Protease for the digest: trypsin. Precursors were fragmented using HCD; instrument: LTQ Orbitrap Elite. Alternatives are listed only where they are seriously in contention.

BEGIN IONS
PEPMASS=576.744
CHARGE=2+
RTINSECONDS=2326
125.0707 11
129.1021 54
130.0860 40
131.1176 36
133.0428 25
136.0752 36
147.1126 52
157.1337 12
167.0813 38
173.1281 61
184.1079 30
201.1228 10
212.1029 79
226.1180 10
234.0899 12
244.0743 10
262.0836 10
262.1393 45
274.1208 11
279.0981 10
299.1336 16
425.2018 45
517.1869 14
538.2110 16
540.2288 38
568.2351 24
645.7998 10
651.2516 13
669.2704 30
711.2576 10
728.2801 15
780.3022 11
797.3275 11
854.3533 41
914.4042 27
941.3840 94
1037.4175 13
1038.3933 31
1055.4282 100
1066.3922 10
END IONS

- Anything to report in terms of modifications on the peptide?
  Negative.

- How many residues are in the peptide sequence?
  10 residues in total.

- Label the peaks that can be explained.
  y1 +K = 147.11, y2 +D = 262.14, y3 +Y = 425.20, y4 +D = 540.23, y5 +E = 669.27, y6 +Q = 797.33, y7 +G = 854.35, y8 +S = 941.38, y9 +N = 1055.43, b2 +PN = 212.10, b3 +S = 299.13, b7 = 728.28, y1-H2O = 129.10, y1-NH3 = 130.09, y6-NH3 = 780.30, y9-H2O = 1037.42, y9-NH3 = 1038.39, b7-NH3 = 711.26, a2 = 184.11, p-NH3^2 = 568.24, int(DY) = 279.10, immonium Y = 136.08

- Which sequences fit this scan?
  PNSGQEDYDK
Reliability: firm
Other candidates: nothing close

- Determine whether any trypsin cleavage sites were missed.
  No site was missed.

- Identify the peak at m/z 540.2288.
  At m/z 540.2288 the ion is y4, which denotes the last 4 residues (DYDK), charge 1+.

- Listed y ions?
  y1, y2, y3, y4, y5, y6, y7, y8 and y9.